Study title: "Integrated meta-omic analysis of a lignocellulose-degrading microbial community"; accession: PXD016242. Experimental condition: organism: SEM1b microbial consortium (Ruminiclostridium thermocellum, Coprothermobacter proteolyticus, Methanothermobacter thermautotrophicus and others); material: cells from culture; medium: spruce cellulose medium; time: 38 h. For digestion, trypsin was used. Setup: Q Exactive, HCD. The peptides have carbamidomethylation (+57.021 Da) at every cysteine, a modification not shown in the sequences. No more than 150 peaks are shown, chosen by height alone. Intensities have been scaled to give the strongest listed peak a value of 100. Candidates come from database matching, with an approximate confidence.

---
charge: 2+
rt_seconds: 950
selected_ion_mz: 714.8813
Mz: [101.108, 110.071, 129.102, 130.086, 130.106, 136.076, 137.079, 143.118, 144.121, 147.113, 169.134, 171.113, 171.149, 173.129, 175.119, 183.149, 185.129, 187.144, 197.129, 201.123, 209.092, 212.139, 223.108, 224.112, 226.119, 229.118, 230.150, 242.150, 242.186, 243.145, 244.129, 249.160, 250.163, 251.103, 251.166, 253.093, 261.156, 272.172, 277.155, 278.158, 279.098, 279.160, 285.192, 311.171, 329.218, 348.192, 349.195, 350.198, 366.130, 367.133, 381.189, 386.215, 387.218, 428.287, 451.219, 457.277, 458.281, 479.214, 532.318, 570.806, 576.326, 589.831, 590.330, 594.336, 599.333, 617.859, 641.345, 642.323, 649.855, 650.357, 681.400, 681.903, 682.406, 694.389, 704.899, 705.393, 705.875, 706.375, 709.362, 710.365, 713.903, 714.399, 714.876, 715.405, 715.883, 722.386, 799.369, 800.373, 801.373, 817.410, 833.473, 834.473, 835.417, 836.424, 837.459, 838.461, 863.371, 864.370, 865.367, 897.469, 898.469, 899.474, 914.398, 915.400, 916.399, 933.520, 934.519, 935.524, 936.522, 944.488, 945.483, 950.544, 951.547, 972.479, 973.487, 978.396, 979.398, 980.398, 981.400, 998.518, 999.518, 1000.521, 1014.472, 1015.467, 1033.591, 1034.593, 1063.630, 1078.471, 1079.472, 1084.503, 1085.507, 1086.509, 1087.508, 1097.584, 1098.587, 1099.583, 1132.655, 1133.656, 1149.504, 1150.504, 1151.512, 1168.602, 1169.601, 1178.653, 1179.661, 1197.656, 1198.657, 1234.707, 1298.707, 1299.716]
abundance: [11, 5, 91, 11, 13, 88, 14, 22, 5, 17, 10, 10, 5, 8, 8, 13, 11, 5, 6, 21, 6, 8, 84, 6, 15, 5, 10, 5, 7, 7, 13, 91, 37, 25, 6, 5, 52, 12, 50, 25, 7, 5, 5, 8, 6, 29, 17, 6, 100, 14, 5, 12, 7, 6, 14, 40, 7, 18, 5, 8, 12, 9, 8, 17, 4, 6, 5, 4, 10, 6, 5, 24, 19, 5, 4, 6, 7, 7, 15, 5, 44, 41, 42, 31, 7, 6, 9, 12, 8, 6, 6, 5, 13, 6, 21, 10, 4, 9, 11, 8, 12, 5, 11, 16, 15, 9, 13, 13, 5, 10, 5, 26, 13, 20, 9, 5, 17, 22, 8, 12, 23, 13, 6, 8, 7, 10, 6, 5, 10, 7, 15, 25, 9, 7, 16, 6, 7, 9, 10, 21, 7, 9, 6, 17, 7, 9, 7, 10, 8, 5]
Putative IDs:
#1 SYDILKDHPVNK - very strong
Modified residues: none
Molecular formula: C64H101N17O20
Calculated mass: 1427.7409 Da
Mass error: +5.0 ppm
Matched intensity: 43%
Bonds covered: 9 of 11
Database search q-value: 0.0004
Neutral mass: 1427.748 Da
Order not fixed by the main ion series: S1-Y2, P9-V10
Matched peaks:
- b3, 366.130
- y1-H2O, 129.102
- imm(Y), 136.076
- a2, 223.108
- y2, 261.156
- precursor^2, 714.876
- y4, 457.277
- y8, 950.544
- b2, 251.103
- y7, 837.459
- b8, 972.479
- b4, 479.214
- y1, 147.113
- y5, 594.336
- y10, 1178.653
- y6, 709.362
- imm(Y)+i, 137.079
- b3+i, 367.133
- a4, 451.219
- y8+i, 951.547
- y2-NH3, 244.129
- y1-H2O+i, 130.106
- b7, 835.417
- imm(K), 101.108
- y1-NH3, 130.086
- a8, 944.488
- y7+i, 838.461
- y8-NH3, 933.520
- b8+i, 973.487
- y10^2, 589.831
- b10, 1168.602
- y10^2+i, 590.330
- int PVN, 311.171
- y10+i, 1179.661
- precursor-H2O^2+i, 706.375
- y4+i, 458.281
- precursor-H2O^2, 705.875
- y2-H2O, 243.145
- b10+i, 1169.601
- a2+i, 224.112
- b7-H2O, 817.410
- y9, 1063.630
- b7+i, 836.424
- a8+i, 945.483
- y9^2, 532.318
- y6+i, 710.365
- imm(H), 110.071
- int KDH, 381.189